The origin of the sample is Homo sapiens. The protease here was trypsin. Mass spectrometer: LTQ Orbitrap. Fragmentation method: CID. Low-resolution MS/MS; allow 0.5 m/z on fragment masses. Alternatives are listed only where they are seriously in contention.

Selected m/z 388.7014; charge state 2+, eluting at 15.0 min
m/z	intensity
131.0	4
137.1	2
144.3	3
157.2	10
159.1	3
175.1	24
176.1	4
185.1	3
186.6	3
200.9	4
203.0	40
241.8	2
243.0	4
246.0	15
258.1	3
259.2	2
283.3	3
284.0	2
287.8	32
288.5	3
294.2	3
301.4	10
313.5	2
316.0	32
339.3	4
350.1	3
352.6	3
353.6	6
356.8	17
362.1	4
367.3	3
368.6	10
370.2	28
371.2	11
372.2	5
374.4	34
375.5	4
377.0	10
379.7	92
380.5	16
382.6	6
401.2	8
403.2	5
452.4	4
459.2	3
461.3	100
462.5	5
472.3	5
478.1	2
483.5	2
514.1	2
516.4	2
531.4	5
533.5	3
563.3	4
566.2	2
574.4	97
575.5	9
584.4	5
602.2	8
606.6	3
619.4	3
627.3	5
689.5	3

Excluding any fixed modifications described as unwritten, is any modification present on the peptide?
The answer is no.

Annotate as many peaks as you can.
* 175.1 = y1 +R
* 246.0 = y2 +A
* 461.3 = y4 +SQ
* 574.4 = y5 +L
* 287.8 = y5^2
* 203.0 = b2 +SD
* 316.0 = b3 +L
* 403.2 = b4 +S
* 602.2 = b6 +QA
* 514.1 = b5-17
* 379.7 = prec-18^2
* 462.5 = y4 13C
* 575.5 = y5 13C

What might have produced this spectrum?
SDLSQAR
Est. probability: 0.99

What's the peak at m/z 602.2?
The peak at m/z 602.2 is the ion b6, which here means the first 6 residues (SDLSQA), charge 1+.

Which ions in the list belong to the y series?
y1, y2, y4 and y5.